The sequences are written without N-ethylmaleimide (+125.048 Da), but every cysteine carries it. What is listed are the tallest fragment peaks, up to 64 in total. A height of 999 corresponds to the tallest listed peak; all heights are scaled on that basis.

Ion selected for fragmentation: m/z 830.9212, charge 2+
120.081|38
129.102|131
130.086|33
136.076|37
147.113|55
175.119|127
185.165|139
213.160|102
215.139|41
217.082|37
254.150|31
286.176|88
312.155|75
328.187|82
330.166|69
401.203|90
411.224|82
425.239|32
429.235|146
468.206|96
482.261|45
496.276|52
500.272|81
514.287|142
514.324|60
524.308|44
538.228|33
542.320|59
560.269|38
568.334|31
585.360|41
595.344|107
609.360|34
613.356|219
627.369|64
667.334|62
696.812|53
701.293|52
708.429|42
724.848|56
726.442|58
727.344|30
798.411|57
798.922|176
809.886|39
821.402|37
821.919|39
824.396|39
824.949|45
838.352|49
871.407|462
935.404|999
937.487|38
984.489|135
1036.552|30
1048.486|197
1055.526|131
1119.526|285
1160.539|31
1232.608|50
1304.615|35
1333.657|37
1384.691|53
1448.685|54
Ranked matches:
1. VLDTLALPHYM(+15.99)SER (almost certain, 99%)
Mods: oxidation on M11
Formula: C73H117N19O23S
Calculated monoisotopic mass: 1659.8290 Da
Precursor error: -0.7 ppm
Cleavages seen: 10 of 13
Fragment ions:
136.08	imm(Y)
175.12	y_1
185.17	a_2
213.16	b_2
215.14	TL internal
217.08	DT internal
286.18	TLA internal
312.16	LDT-H2O internal
328.19	b_3
330.17	LDT internal
401.20	DTLA internal
411.22	b_4-H2O
429.24	b_4
468.21	y_7²⁺
514.32	a_5
524.31	b_5-H2O
538.23	y_4
542.32	b_5
560.27	y_9²⁺
585.36	a_6
595.34	b_6-H2O
613.36	b_6
667.33	y_11²⁺
701.29	y_5
708.43	b_7-H2O
724.85	y_12²⁺
726.44	b_7
798.92	parent-CH4SO²⁺
821.92	parent-H2O²⁺
838.35	y_6
871.41	y_7-CH4SO
935.40	y_7
984.49	y_8-CH4SO
1048.49	y_8
1055.53	y_9-CH4SO
1119.53	y_9
1232.61	y_10
1333.66	y_11
1384.69	y_12-CH4SO
1448.69	y_12

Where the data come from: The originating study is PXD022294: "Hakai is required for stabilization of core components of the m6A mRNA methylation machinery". Species: Drosophila melanogaster. Sample conditions: strain: S2R+; material: cells; genotype: control knockdown (lacZ dsRNA). Proteins were cut into peptides with trypsin. How were the spectra acquired? On Q Exactive Plus, using HCD.